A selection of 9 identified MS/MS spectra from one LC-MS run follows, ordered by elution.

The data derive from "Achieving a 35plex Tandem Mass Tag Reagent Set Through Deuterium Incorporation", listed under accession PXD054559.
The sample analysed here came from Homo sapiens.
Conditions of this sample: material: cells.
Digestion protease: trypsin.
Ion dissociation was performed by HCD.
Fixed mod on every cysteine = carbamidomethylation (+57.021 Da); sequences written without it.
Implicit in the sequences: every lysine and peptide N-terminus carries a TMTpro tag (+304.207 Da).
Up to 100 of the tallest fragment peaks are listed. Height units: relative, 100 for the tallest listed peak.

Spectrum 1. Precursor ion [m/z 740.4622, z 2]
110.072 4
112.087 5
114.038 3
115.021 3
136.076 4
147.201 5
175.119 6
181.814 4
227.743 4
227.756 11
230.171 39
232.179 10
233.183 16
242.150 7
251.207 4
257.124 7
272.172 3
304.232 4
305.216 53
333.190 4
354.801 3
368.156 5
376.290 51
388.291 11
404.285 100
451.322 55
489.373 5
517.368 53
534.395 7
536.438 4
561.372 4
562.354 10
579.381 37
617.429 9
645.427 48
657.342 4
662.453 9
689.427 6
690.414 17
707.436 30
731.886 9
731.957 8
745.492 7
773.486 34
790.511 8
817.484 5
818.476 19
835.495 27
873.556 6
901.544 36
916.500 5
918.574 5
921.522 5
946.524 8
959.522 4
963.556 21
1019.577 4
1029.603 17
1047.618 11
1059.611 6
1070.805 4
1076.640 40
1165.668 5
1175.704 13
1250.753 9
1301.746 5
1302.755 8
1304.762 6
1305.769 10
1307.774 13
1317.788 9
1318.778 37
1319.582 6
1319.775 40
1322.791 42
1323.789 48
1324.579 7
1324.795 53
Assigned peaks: 451.322 [y1]; 579.381 [y2]; 707.436 [y3]; 835.495 [y4]; 963.556 [y5]; 1076.640 [y6]; 404.285 [b1]; 517.368 [b2]; 645.427 [b3]; 773.486 [b4]; 901.544 [b5]; 1029.603 [b6]; 561.372 [y2-H2O]; 562.354 [y2-NH3]; 689.427 [y3-H2O]; 690.414 [y3-NH3]; 817.484 [y4-H2O]; 818.476 [y4-NH3]; 946.524 [y5-NH3]; 1059.611 [y6-NH3]; 376.290 [a1]; 489.373 [a2]; 617.429 [a3]; 745.492 [a4]; 873.556 [a5]; 242.150 [int(LQ)]; 257.124 [int(QQ)]; 305.216 [tag ion]
Sequence: VLQQQQK
How sure: 99%
Molecular formula: C53[13C]14H116N14[15N]4O18; Share of listed intensity explained: 57%

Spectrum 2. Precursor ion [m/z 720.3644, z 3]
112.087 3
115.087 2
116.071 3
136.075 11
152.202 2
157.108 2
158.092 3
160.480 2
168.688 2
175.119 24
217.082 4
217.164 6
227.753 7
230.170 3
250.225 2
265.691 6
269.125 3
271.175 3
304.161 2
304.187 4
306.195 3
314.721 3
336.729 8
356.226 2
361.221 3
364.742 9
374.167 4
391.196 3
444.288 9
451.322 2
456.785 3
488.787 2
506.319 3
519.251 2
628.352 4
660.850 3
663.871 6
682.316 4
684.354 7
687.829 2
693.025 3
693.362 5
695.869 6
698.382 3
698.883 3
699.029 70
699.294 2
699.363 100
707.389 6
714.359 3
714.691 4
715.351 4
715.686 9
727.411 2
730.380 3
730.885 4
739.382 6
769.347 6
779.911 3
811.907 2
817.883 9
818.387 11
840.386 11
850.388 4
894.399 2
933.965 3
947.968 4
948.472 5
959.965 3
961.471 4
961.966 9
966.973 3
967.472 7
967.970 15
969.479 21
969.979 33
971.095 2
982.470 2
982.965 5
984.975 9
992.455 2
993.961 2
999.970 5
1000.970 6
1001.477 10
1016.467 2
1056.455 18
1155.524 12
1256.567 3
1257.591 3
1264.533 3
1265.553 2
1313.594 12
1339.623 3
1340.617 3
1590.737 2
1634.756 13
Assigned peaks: 175.119 [y1]; 304.161 [y2]; 391.196 [y3]; 519.251 [y4]; 682.316 [y5]; 769.347 [y6]; 840.386 [y7]; 1056.455 [y9]; 1155.524 [y10]; 1256.567 [y11]; 695.869 [b10^2]; 739.382 [b11^2]; 157.108 [y1-H2O]; 158.092 [y1-NH3]; 374.167 [y3-NH3]; 1634.756 [y15-CH4SO]; 271.175 [b2-NH3^2]; 730.380 [b11-H2O^2]; 811.907 [b12-H2O^2]; 699.029 [p-CH4SO^3]; 714.359 [p-H2O^3]; 714.691 [p-NH3^3]; 112.087 [immonium R-NH3]; 136.075 [immonium Y]; 699.363 [p-CH4SO^3+i]; 730.885 [b11-H2O^2+i]
Sequence: RPPTM(ox)TVSEASYQSER
How sure: 99%
Molecular formula: C84[13C]7H148N24[15N]2O32S; Share of listed intensity explained: 47%

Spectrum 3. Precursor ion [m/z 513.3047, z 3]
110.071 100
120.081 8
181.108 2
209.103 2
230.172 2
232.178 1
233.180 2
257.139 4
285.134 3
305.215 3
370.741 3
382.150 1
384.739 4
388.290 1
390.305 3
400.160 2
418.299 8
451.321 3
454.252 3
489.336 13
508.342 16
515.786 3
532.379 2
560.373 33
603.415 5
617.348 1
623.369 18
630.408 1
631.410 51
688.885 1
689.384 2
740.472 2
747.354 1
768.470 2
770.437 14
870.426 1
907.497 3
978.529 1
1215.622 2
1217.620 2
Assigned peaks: 451.321 [y1]; 508.342 [y2]; 623.369 [y3]; 770.437 [y4]; 907.497 [y5]; 454.252 [y5^2]; 978.529 [y6]; 418.299 [b1]; 489.336 [b2]; 560.373 [b3]; 631.410 [b4]; 768.470 [b5]; 384.739 [b5^2]; 515.786 [b7^2]; 390.305 [a1]; 532.379 [a3]; 603.415 [a4]; 740.472 [a5]; 181.108 [int(AH-CO)]; 209.103 [int(AH)]; 257.139 [int(HF-CO)]; 285.134 [int(HF)]; 400.160 [int(HFD)]; 110.071 [immonium H]; 120.081 [immonium F]; 305.215 [tag ion]
Sequence: LAAAHFDGK
How sure: 99%
Molecular formula: C58[13C]14H114N14[15N]4O18; Share of listed intensity explained: 94%

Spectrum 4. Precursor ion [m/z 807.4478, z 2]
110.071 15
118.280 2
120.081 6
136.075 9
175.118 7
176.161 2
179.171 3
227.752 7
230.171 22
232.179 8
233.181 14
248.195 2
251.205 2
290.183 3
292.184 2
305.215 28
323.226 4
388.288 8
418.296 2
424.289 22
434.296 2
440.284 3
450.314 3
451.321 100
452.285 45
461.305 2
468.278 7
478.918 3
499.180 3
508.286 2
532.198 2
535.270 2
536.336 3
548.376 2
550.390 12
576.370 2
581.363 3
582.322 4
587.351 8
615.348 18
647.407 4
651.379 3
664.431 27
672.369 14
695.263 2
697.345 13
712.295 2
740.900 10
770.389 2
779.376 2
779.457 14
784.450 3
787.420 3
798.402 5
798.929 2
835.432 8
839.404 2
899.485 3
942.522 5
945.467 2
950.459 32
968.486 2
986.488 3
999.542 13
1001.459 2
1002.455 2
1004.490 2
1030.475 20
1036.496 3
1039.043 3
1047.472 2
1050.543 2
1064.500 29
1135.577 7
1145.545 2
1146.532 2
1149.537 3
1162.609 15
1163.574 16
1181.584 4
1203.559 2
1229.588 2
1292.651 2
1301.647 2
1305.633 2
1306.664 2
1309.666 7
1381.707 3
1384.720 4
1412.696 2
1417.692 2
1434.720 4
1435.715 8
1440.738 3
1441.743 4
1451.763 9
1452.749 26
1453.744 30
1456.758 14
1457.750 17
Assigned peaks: 451.321 [y1]; 550.390 [y2]; 664.431 [y3]; 779.457 [y4]; 942.522 [y5]; 999.542 [y6]; 1162.609 [y7]; 452.285 [b1]; 615.348 [b2]; 672.369 [b3]; 835.432 [b4]; 950.459 [b5]; 1064.500 [b6]; 1163.574 [b7]; 434.296 [y1-NH3]; 647.407 [y3-NH3]; 1047.472 [b6-NH3]; 424.289 [a1]; 587.351 [a2]; 1135.577 [a7]; 798.929 [p-NH3^2]; 499.180 [int(YGYD)]; 120.081 [immonium F]; 136.075 [immonium Y]; 305.215 [tag ion]
Sequence: FYGYDNVK
How sure: 99%
Molecular formula: C64[13C]14H114N12[15N]4O20; Share of listed intensity explained: 53%

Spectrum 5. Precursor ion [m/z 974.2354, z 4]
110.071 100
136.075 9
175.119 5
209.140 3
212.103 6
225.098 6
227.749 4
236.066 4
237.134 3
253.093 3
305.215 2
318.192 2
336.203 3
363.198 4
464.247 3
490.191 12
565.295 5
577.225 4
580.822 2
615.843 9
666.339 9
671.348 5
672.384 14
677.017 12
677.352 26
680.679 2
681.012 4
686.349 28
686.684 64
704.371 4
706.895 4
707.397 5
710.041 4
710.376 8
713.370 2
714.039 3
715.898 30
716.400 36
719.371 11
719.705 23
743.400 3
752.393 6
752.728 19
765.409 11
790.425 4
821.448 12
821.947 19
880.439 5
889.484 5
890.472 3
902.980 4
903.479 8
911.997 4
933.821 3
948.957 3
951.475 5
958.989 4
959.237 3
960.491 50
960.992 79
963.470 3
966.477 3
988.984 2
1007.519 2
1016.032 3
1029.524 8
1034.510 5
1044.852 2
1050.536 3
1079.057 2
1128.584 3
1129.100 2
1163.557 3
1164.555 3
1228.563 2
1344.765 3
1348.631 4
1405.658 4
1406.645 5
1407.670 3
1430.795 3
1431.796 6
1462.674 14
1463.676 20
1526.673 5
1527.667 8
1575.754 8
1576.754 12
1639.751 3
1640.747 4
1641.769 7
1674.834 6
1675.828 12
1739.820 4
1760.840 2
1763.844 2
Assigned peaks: 175.119 [y1]; 363.198 [y3]; 464.247 [y4]; 565.295 [y5]; 666.339 [y6]; 765.409 [y7]; 880.439 [y8]; 1526.673 [y15]; 1639.751 [y16]; 1163.557 [y33^3]; 615.843 [b9^2]; 672.384 [b10^2]; 1430.795 [b11]; 715.898 [b11^2]; 821.448 [b13^2]; 902.980 [b14^2]; 960.491 [b15^2]; 686.349 [b16^3]; 719.371 [b17^3]; 752.393 [b18^3]; 963.470 [y9-CH4SO]; 1034.510 [y10-CH4SO]; 1348.631 [y13-CH4SO]; 1405.658 [y14-CH4SO]; 1462.674 [y15-CH4SO]; 1575.754 [y16-CH4SO]; 1674.834 [y17-CH4SO]; 706.895 [b11-H2O^2]; 951.475 [b15-H2O^2]; 336.203 [int(HVV)]; 490.191 [int(PNYD)]; 110.071 [immonium H]; 136.075 [immonium Y]; 305.215 [tag ion]; 686.684 [b16^3+i]; 707.397 [b11-H2O^2+i]; 716.400 [b11^2+i]; 719.705 [b17^3+i]; 821.947 [b13^2+i]; 903.479 [b14^2+i]; 960.992 [b15^2+i]; 1463.676 [y15-CH4SO+i]; 1527.667 [y15+i]; 1576.754 [y16-CH4SO+i]; 1640.747 [y16+i]; 1675.828 [y17-CH4SO+i]
Sequence: TERPVNSAALSPNYDHVVLGGGQEAM(ox)DVTTTSTR
How sure: 99%
Molecular formula: C157[13C]7H266N46[15N]2O59S; Share of listed intensity explained: 75%

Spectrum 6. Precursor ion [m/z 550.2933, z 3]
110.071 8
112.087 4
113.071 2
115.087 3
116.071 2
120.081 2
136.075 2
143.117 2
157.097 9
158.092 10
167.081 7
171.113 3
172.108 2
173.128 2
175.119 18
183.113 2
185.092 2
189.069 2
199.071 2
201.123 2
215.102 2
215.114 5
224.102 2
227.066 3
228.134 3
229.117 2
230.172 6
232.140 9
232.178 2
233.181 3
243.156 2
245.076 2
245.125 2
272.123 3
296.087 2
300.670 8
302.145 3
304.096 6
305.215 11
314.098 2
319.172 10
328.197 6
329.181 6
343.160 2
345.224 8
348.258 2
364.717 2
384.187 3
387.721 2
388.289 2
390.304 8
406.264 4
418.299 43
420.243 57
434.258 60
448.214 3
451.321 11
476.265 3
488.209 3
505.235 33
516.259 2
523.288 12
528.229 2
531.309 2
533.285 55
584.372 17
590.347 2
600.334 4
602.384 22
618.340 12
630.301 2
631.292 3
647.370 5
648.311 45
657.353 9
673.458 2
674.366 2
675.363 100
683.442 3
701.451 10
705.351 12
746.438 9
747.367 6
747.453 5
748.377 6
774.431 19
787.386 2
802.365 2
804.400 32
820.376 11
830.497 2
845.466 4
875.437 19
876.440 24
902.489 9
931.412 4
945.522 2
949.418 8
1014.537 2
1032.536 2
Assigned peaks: 175.119 [y1]; 232.140 [y2]; 345.224 [y3]; 476.265 [y4]; 533.285 [y5]; 648.311 [y6]; 804.400 [y8]; 875.437 [y9]; 434.258 [b1]; 531.309 [b2]; 618.340 [b3]; 675.363 [b4]; 774.431 [b5]; 845.466 [b6]; 902.489 [b7]; 158.092 [y1-NH3]; 215.114 [y2-NH3]; 328.197 [y3-NH3]; 630.301 [y6-H2O]; 600.334 [b3-H2O]; 657.353 [b4-H2O]; 406.264 [a1]; 590.347 [a3]; 647.370 [a4]; 746.438 [a5]; 143.117 [int(VA-CO)]; 157.097 [int(GV)]; 167.081 [int(PS-H2O)]; 171.113 [int(VA)]; 185.092 [int(PS)]; 189.069 [int(GM)]; 215.102 [int(VD)]; 228.134 [int(GVA)]; 272.123 [int(GVD)]; 304.096 [int(DGM)]; 343.160 [int(AGVD)]; 112.087 [immonium R-NH3]; 305.215 [tag ion]
Sequence: EPSGVAGVDGMLGR
How sure: 99%
Molecular formula: C63[13C]7H118N18[15N]2O23S; Share of listed intensity explained: 55%

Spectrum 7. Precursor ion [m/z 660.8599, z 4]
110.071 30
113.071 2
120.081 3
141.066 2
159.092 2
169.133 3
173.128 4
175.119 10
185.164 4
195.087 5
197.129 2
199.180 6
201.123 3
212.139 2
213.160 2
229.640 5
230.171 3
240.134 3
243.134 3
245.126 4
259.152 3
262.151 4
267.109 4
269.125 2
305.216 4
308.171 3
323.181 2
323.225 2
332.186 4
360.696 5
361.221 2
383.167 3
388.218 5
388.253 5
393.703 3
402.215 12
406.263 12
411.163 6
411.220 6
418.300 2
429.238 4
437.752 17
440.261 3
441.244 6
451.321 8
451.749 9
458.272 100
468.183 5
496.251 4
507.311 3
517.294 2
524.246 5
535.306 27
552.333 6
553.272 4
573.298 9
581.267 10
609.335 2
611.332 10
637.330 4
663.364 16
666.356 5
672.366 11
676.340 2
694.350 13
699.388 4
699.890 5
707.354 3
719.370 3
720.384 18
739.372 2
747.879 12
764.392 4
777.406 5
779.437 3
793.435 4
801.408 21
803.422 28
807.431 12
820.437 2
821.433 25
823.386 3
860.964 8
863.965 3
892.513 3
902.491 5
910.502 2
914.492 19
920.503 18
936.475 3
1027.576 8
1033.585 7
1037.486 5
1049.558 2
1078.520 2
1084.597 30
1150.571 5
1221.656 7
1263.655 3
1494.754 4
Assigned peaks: 175.119 [y1]; 262.151 [y2]; 361.221 [y3]; 458.272 [y4]; 229.640 [y4^2]; 573.298 [y5]; 672.366 [y6]; 801.408 [y7]; 914.492 [y8]; 1027.576 [y9]; 1084.597 [y10]; 1221.656 [y11]; 611.332 [y11^2]; 719.370 [y13^2]; 1494.754 [y14]; 747.879 [y14^2]; 860.964 [y16^2]; 910.502 [y17^2]; 406.263 [b1]; 535.306 [b2]; 663.364 [b3]; 720.384 [b4]; 821.433 [b5]; 920.503 [b6]; 1033.585 [b7]; 807.431 [b13^2]; 863.965 [b14^2]; 245.126 [y2-NH3]; 440.261 [y4-H2O]; 441.244 [y4-NH3]; 739.372 [y14-NH3^2]; 517.294 [b2-H2O]; 803.422 [b5-H2O]; 902.491 [b6-H2O]; 507.311 [a2]; 793.435 [a5]; 169.133 [int(PV-CO)]; 173.128 [int(TV-CO)]; 185.164 [int(VL-CO)]; 195.087 [int(HG)]; 197.129 [int(PV)]; 201.123 [int(TV)]; 213.160 [int(VL)]; 243.134 [int(IE)]; 267.109 [int(EH)]; 308.171 [int(HGL)]; 411.163 [int(GSEH)]; 110.071 [immonium H]; 305.216 [tag ion]
Sequence: TEQGTVLIGSEHGLIEVDPVSR
How sure: 99%
Molecular formula: C108[13C]7H191N29[15N]2O39; Share of listed intensity explained: 70%

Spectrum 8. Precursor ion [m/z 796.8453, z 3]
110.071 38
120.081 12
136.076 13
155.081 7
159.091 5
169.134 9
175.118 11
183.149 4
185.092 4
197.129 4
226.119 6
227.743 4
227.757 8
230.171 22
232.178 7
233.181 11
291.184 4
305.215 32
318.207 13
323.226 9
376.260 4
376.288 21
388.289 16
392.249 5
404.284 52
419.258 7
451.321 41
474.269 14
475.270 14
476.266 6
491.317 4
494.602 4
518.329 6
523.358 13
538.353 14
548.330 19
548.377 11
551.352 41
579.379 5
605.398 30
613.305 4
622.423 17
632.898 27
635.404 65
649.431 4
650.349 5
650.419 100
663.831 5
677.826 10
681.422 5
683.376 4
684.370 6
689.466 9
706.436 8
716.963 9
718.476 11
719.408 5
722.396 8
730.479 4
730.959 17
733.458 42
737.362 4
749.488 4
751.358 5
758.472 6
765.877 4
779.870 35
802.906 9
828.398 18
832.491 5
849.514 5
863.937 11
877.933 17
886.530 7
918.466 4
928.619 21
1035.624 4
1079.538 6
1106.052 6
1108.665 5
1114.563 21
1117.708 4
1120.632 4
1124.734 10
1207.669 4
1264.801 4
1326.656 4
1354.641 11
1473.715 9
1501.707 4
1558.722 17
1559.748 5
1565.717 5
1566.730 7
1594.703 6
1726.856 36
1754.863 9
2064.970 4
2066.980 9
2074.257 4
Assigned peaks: 451.321 [y1]; 548.377 [y2]; 605.398 [y3]; 718.476 [y4]; 928.619 [y6]; 1124.734 [y8]; 419.258 [b1]; 518.329 [b2]; 719.408 [b4]; 832.491 [b5]; 1264.801 [b6]; 632.898 [b6^2]; 681.422 [b7^2]; 730.959 [b8^2]; 305.215 [tag ion]
Sequence: NVSNLKPVPLIGPK
How sure: 99%
Molecular formula: C92[13C]21H193N21[15N]6O27; Share of listed intensity explained: 18%

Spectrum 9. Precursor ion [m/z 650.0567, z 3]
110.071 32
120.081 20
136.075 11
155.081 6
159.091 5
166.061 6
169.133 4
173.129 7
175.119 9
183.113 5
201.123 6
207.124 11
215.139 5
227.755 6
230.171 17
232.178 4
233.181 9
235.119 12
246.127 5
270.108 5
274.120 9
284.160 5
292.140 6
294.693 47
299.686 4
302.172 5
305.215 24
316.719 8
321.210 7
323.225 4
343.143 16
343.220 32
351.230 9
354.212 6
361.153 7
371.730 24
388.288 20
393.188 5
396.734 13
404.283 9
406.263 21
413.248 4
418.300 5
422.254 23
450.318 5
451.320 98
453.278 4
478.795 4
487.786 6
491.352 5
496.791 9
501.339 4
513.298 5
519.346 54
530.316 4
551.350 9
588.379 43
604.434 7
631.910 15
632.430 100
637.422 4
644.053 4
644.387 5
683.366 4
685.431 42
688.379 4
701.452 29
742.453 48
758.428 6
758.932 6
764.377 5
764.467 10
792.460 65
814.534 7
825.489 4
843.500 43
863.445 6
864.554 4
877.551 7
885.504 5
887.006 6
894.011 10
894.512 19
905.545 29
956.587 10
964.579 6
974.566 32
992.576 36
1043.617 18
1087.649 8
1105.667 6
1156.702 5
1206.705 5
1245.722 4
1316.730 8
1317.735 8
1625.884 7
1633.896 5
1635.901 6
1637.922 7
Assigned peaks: 451.320 [y1]; 588.379 [y2]; 294.693 [y2^2]; 685.431 [y3]; 343.220 [y3^2]; 742.453 [y4]; 371.730 [y4^2]; 843.500 [y5]; 422.254 [y5^2]; 956.587 [y6]; 478.795 [y6^2]; 1043.617 [y7]; 1156.702 [y8]; 1316.730 [y9]; 406.263 [b1]; 519.346 [b2]; 632.430 [b3]; 792.460 [b4]; 905.545 [b5]; 992.576 [b6]; 1105.667 [b7]; 1206.705 [b8]; 825.489 [y5-H2O]; 413.248 [y5-H2O^2]; 501.339 [b2-H2O]; 974.566 [b6-H2O]; 1087.649 [b7-H2O]; 1245.722 [b9-H2O]; 491.352 [a2]; 604.434 [a3]; 764.467 [a4]; 877.551 [a5]; 964.579 [a6]; 644.053 [p-H2O^3]; 644.387 [p-NH3^3]; 155.081 [int(GP)]; 173.129 [int(LS-CO)]; 183.113 [int(LS-H2O)]; 201.123 [int(LS)]; 207.124 [int(PH-CO)]; 215.139 [int(LT)]; 235.119 [int(PH)]; 246.127 [int(LC-CO)]; 274.120 [int(LC)]; 284.160 [int(SLT-H2O)]; 292.140 [int(GPH)]; 302.172 [int(SLT)]; 343.143 [int(CLS-H2O)]; 361.153 [int(CLS)]; 393.188 [int(TGPH)]; 110.071 [immonium H]; 305.215 [tag ion]; 1317.735 [y9+i]
Sequence: TLLCLSLTGPHK
How sure: 99%
Molecular formula: C75[13C]14H152N18[15N]4O23S; Share of listed intensity explained: 73%